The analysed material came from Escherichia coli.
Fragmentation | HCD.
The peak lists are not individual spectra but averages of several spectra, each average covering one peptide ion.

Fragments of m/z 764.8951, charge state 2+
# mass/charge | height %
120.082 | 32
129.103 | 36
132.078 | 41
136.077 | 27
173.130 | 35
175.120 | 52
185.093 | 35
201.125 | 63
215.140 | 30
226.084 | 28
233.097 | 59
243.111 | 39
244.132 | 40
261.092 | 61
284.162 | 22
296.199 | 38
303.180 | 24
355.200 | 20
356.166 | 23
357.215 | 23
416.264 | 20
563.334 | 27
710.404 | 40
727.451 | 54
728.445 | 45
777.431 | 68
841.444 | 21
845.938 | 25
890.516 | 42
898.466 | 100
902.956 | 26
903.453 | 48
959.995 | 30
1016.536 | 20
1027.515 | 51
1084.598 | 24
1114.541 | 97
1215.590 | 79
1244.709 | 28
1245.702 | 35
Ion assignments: 898.466 -> y7 | 1114.541 -> y9 | 1215.590 -> y10 | 201.125 -> b2 | 175.120 -> y1 | 1027.515 -> y8 | 710.404 -> y5 | 296.199 -> b3-H2O | 173.130 -> a2 | 120.082 -> imm. F | 215.140 -> int. LT | 563.334 -> y4 | 303.180 -> y2 | 841.444 -> y6 | 416.264 -> y3
Best match: ISLTSEGMFFIQR
Certainty: 99%
Mods: none
Formula: C69H109N17O20S
Calculated monoisotopic mass: 1527.7755 Da
Share of listed intensity explained: 44%
Order taken from the database: I1-S2